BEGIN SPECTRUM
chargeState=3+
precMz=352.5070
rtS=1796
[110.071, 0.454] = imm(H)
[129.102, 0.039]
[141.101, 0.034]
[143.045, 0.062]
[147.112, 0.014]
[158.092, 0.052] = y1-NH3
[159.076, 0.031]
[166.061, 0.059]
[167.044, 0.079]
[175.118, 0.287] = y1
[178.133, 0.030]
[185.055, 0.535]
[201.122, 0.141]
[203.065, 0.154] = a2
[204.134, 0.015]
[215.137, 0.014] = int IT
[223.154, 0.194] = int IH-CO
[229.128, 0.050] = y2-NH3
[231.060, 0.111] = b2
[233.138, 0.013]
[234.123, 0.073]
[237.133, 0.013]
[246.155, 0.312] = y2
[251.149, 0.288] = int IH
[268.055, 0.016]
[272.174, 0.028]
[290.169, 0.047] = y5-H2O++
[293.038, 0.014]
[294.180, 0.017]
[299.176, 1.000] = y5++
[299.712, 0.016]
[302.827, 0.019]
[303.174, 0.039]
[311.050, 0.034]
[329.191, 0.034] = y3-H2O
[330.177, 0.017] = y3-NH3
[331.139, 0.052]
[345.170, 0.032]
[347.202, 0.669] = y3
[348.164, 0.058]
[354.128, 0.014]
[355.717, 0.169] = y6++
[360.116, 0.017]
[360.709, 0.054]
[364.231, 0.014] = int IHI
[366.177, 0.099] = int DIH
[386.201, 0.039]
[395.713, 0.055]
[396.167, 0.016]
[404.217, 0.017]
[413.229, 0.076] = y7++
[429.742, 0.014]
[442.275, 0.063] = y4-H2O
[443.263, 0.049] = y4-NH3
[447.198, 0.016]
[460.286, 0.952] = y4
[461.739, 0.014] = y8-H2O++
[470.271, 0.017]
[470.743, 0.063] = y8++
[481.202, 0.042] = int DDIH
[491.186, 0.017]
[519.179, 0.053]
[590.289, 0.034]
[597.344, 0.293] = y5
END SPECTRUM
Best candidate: DDDIHITAR
Posterior probability: 99%
Formula: C43H70N14O17; Intensity explained: 75%

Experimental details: Species: Homo sapiens. MS/MS fragmentation: HCD.